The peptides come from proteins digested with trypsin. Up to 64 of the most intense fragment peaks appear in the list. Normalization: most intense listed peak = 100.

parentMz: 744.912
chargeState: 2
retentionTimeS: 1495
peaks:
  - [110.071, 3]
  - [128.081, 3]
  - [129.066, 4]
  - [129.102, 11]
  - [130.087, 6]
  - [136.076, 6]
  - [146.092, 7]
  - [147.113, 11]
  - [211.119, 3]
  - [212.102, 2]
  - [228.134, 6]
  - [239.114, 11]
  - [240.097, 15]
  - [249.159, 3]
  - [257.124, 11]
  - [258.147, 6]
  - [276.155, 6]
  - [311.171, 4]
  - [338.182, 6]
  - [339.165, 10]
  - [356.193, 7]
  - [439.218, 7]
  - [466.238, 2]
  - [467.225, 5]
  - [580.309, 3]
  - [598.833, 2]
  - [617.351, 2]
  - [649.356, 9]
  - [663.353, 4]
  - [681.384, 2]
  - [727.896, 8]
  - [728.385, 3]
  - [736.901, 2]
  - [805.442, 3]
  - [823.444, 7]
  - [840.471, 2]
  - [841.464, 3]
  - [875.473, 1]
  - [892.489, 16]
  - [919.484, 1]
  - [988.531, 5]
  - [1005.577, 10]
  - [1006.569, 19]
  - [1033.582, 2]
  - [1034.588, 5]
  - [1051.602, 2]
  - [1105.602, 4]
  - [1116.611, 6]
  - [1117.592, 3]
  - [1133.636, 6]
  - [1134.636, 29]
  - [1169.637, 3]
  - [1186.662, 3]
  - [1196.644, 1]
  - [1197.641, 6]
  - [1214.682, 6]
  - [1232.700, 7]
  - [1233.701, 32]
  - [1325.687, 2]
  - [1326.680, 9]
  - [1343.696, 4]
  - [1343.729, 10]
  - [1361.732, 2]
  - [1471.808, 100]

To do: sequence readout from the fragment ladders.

The precursor, m/z 744.912 with charge state 2+, has neutral mass 1487.809 Da.

With water plus a proton (19.018) as the starting point, the y ladder from the C-terminus reads:
y1 147.113: +128.095 = K
y2 276.155: +129.042 = E
y3 439.218: +163.063 = Y
y5 649.356: +210.138 = a gap that fits L/I + P (order open)
y7 892.489: +243.133 = a gap that fits D + K, or R + S (order open)
y8 1005.577: +113.088 = L/I
y9 1133.636: +128.059 = Q
y10 1232.700: +99.064 = V
Mass difference, last y ion to MH+: 256.12 = a mass that would fit Q + Q

b series, reading in from the N-terminus, initial value a proton (1.007):
b2 257.124: +256.117 = a mass that would fit Q + Q
b3 356.193: +99.069 = V
b 840.471: +484.278 = an unassigned stretch

That gives [256.117]VQL[243.133][210.138]YEK; these steps do not settle the rest. Mass does not tell L from I, so L stands for either.

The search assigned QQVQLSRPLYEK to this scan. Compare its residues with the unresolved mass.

- QQ: calculated 256.117, observed 256.117
- SR: calculated 243.133, observed 243.133
- PL: calculated 210.137, observed 210.138
The whole peptide comes to 1487.810 Da, against 1487.809 measured.

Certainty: 99%
Marked peaks: 129.102 [y1-H2O] | 130.087 [y1-NH3] | 136.076 [imm(Y)] | 147.113 [y1] | 228.134 [internal QV] | 239.114 [b2-H2O] | 240.097 [b2-NH3] | 257.124 [b2] | 258.147 [y2-H2O] | 276.155 [y2] | 338.182 [b3-H2O] | 339.165 [b3-NH3] | 356.193 [b3] | 439.218 [y3] | 466.238 [b4-H2O] | 467.225 [b4-NH3] | 580.309 [b5-NH3] | 598.833 [b10-NH3++] | 649.356 [y5] | 663.353 [b11-NH3++] | 823.444 [b7-NH3] | 840.471 [b7] | 875.473 [y7-NH3] | 892.489 [y7] | 1005.577 [y8] | 1033.582 [b9-NH3] | 1116.611 [y9-NH3] | 1133.636 [y9] | 1196.644 [b10-NH3] | 1214.682 [y10-H2O] | 1232.700 [y10] | 1325.687 [b11-NH3] | 1343.729 [y11-NH3]